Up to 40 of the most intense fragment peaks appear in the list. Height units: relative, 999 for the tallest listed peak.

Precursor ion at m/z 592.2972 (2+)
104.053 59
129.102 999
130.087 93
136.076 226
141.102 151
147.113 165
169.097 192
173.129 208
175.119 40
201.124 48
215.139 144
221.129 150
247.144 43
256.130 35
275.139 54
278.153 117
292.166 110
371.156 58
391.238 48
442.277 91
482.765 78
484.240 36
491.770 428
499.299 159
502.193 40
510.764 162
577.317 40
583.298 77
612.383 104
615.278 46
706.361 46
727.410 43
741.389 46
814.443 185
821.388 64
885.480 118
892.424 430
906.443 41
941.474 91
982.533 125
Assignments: 147.113: y1 +K, 278.153: y2 +M, 391.238: y3 +L, 577.317: y4 +W, 706.361: y5 +E, 821.388: y6 +D, 892.424: y7 +A, 510.764: y8 2+ +K, 292.166: b2 +YK, 906.443: b7, 129.102: y1-H2O, 130.087: y1-NH3, 275.139: b2-NH3, 502.193: internal-ADEW, 104.053: imm M, 136.076: imm Y
ID: YKADEWLMK - 99%
Modifications: none
Formula: C55H82N12O15S
Mass error: +4.7 ppm
Explained intensity: 50%
Cleavages seen: 8 of 8
Likely interfering peptide: SIPASDLPQVR/2 at m/z 591.83, with 175.119: y1, 201.124: b2, 499.299: y4, 612.383: y5, 727.410: y6, 814.443: y7, 885.480: y8, 982.533: y9

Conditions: The sample analysed here came from Homo sapiens. Conditions of this sample: strain: HUVEC; material: endothelial cell lysate immunoprecipitate; treatment: untreated; time: 0 min; method: nanoLC-MS/MS Q Exactive, label-free DDA. Fragmentation mode: HCD.